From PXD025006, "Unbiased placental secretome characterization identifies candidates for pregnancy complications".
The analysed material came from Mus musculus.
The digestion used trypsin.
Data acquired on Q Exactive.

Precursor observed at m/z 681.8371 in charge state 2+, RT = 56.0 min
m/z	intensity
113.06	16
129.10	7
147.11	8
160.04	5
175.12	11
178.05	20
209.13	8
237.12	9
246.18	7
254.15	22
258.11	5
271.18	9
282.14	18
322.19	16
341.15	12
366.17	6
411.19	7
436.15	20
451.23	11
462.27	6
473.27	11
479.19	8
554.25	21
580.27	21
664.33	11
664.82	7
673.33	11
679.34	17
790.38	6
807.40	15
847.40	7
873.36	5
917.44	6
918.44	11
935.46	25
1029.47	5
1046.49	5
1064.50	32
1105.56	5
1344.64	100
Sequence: [+57.0215]-QLEQQVEEFR
Confidence in the match: toss-up, 60%
Marked peaks: 175.12 [y1+], 322.19 [y2+], 451.23 [y3+], 580.27 [y4+], 679.34 [y5+], 807.40 [y6+], 935.46 [y7+], 1064.50 [y8+], 790.38 [y6-NH3+], 917.44 [y7-H2O+], 918.44 [y7-NH3+], 1046.49 [y8-H2O+], 282.14 [b2-NH3+], 411.19 [b3-NH3+], 271.18 [a2+], 673.33 [p-NH3++], 258.11 [internal EQ]